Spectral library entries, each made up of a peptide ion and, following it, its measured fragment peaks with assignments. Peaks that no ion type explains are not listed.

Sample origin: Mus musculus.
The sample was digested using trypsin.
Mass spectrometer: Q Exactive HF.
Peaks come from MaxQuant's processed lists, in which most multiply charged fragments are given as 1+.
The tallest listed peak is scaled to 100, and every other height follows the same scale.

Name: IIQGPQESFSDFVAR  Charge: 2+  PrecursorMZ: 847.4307
186.087	3	internal QG
199.181	29	a(2)
226.119	4	internal PQ
227.175	19	b(2)
246.156	7	y(2)
283.140	6	internal QGP
355.161	6	internal PQE
492.291	11	y(4)
841.419	9	y(7)
928.452	47	y(8)
1057.495	24	y(9)
1282.606	54	y(11)
1339.627	100	y(12)
1449.678	44	y(13)-H2O
1467.688	6	y(13)
Chance of being right: 0.99

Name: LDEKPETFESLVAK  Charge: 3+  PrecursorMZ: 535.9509
147.113	27	y(1)
200.139	7	y(2)-H2O
201.123	25	a(2)
218.150	23	y(2)
229.118	18	b(2)
284.197	31	internal LVA
317.219	9	y(3)
328.150	9	internal PET
430.302	8	y(4)
517.335	22	y(5)
646.377	27	y(6)
793.443	18	y(7)
813.401	7	b(7)
1120.589	100	y(10)
1248.684	25	y(11)
1377.731	9	y(12)
1474.742	5	y(13)-H2O
1492.753	41	y(13)
Chance of being right: 0.99

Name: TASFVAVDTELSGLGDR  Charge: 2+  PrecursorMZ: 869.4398
145.097	4	a(2)
173.092	5	b(2)
175.119	6	y(1)
207.113	4	internal SF-CO
235.107	8	internal SF
242.113	12	b(3)-H2O
260.123	4	b(3)
334.177	5	internal SFV
347.167	4	y(3)
389.182	19	b(4)-H2O
405.213	3	internal ASFV
488.251	5	b(5)-H2O
517.272	4	y(5)
559.285	3	b(6)-H2O
604.305	8	y(6)
717.390	7	y(7)
947.477	16	y(9)
1062.505	52	y(10)
1161.574	49	y(11)
1232.613	100	y(12)
1331.675	13	y(13)
Chance of being right: 0.99